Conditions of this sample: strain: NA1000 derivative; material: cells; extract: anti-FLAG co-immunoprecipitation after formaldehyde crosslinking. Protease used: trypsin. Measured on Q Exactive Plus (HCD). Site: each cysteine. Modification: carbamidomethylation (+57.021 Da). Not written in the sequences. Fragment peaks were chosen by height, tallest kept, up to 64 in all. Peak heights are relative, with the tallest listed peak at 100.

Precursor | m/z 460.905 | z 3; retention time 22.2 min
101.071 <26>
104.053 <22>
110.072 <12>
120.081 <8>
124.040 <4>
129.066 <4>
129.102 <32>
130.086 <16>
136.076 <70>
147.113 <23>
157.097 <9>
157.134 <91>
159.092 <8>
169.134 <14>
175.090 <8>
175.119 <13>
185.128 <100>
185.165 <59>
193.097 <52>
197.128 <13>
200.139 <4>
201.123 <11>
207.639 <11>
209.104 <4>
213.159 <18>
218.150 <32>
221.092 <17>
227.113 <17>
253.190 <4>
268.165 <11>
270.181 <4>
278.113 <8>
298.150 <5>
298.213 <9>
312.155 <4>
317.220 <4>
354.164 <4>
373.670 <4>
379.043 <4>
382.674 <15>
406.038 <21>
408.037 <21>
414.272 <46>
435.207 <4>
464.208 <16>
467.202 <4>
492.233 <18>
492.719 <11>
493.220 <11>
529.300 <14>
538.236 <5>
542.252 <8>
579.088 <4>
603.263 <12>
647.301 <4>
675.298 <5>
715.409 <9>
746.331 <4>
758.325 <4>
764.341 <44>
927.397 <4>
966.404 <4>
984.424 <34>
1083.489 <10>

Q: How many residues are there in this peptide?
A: 14 amino acid residues.

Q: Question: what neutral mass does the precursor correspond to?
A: 1379.693 Da; that is (m/z − 1.00728) times 3.

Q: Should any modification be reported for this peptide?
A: No modification to report.

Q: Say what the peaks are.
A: y2 +HA (227.113) | y3 +A (298.150) | y4 +H (435.207) | y5 +G (492.233) | y7^2 +SQ (354.164) | y8 +G (764.341) | y8^2 (382.674) | y9 +Y (927.397) | y9^2 (464.208) | y10 +G (984.424) | y10^2 (492.719) | y11 +V (1083.489) | y11^2 (542.252) | b2 +IA (185.128) | b3 +I (298.213) | y2-H2O (209.104) | y6-NH3 (603.263) | y8-H2O (746.331) | y8-H2O^2 (373.670) | y10-H2O (966.404) | a2 (157.134) | internal-VG-CO (129.102) | internal-VG (157.097) | internal-IV-CO (185.165) | internal-GY-CO (193.097) | internal-IV (213.159) | internal-GY (221.092) | internal-IVG (270.181) | internal-GYG (278.113) | immonium Q (101.071) | immonium H (110.072) | immonium Y (136.076) | y10^2 isotope (493.220)

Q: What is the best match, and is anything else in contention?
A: IAIVGYGSQGHAHA (0.99)

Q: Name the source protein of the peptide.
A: Ketol-acid reductoisomerase (NADP(+)) (ilvC, B8GXW2), residues 19 to 32.

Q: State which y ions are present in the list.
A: y2, y3, y4, y5, y7, y8, y9, y10 and y11.

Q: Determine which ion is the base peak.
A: mz=185.128; ion=b2; description=the first 2 residues (IA), charge 1+